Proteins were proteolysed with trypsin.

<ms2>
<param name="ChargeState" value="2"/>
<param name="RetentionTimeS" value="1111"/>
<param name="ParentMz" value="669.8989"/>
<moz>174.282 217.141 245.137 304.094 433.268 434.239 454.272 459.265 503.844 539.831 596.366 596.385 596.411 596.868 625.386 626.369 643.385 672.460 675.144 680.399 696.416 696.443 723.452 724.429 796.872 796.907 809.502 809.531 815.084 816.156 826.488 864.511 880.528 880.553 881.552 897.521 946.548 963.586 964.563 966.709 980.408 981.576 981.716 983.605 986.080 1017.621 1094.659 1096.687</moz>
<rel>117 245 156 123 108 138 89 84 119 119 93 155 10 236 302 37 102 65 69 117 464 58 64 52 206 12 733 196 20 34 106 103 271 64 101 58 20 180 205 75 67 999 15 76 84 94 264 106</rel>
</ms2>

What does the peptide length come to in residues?
12 residues long.

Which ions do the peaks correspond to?
ion	m/z
y(5)	625.39
y(6) +A	696.42
y(7) +I	809.50
y(8) +A	880.53
y(9) +T	981.58
y(10) +I	1094.66
y(11)^2 +P	596.37
b(4)	459.27
b(6) +AI	643.39
y(9)-H2O	963.59
y(9)-NH3	964.56

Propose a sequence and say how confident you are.
FPITAIASILHR - almost certain, 99%

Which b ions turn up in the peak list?
b4 and b6.

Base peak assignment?
For m/z 981.576, the assignment is y(9): the last 9 residues (TAIASILHR), charge 1+.

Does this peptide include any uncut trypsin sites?
The peptide contains none.

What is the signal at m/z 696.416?
The ion observed at m/z 696.416 is y(6). It represents the last 6 residues (ASILHR), charge 1+.